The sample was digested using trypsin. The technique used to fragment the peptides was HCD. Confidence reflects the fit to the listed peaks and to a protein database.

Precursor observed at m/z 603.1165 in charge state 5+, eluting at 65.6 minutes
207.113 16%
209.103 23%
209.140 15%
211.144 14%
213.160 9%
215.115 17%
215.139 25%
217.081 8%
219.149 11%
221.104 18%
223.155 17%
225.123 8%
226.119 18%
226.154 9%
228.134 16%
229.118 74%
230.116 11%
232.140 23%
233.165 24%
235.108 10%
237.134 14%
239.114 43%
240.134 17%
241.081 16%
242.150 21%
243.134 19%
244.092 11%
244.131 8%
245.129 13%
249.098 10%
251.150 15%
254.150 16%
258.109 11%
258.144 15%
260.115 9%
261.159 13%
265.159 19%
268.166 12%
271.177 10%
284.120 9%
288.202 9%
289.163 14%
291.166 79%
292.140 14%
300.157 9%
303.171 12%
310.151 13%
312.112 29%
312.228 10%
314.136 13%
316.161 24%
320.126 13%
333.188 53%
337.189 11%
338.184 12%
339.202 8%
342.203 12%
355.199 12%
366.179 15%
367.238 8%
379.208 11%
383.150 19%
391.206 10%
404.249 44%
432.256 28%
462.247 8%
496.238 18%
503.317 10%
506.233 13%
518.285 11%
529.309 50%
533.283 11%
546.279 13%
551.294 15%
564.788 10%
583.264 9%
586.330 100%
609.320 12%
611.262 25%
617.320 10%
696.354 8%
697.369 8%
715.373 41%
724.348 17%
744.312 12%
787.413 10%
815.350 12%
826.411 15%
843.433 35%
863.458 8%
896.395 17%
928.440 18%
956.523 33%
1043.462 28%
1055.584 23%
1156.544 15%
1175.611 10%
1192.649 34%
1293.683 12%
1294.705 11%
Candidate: IDLAC[+71.0371]HIDGFIAAVAHTHVLQEGPVTGR [0.70] or something else [0.30]
Neutral mass: 3010.546 Da
Peak identities:
y2-17: 215.12
b2: 229.12
y2: 232.14
internal-VTG-18: 240.13
internal-AAV: 242.15
internal-GPV: 254.15
internal-VTG: 258.14
y5(2+): 265.16
internal-AHT-18: 292.14
internal-DLA: 300.16
internal-AHT: 310.15
y3-17: 316.16
internal-DGF: 320.13
y3: 333.19
internal-THV: 338.18
b3: 342.20
internal-GPVT: 355.20
internal-HID: 366.18
internal-AVAH: 379.21
internal-AC[+71.0371]H: 383.15
y4: 432.26
b9-18(2+): 496.24
y5: 529.31
y6: 586.33
a6: 696.35
y7-18: 697.37
y7: 715.37
b6: 724.35
y8-17: 826.41
y8: 843.43
y17-17(2+): 863.46
y9: 956.52
y10: 1055.58
b10: 1156.54
y11-17: 1175.61
y11: 1192.65
y12: 1293.68